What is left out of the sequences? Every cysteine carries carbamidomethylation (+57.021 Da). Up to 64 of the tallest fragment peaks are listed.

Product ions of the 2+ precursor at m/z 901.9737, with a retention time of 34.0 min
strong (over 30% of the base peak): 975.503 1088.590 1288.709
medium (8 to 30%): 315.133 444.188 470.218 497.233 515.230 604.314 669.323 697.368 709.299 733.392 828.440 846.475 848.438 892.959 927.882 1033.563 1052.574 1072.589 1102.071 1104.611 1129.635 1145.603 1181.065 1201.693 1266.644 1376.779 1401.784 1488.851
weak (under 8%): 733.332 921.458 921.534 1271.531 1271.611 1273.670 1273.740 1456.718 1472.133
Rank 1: NAESLSILEIEQEISK
Estimated confidence: fairly high, 90%
Other contenders: nothing close
Modifications: none | Observed mass: 1801.933 Da | Residues the ladder does not order: N1-E3, S6-I7, E9-E13, I14-K16
Peak identities: 975.503 is y8, 1088.590 is y9, 1288.709 is y11, 1401.784 is y12, 315.133 is b3, 828.440 is b8, 1456.718 is b13, 497.233 is b5-H2O, 1052.574 is b10-H2O, 892.959 is precursor-H2O²⁺

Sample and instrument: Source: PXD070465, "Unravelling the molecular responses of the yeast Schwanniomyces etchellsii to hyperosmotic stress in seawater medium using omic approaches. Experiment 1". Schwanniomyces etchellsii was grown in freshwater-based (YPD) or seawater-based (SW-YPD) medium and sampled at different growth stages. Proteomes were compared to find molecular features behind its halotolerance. The sample was digested using trypsin. Mass spectrometer: TripleTOF 6600+.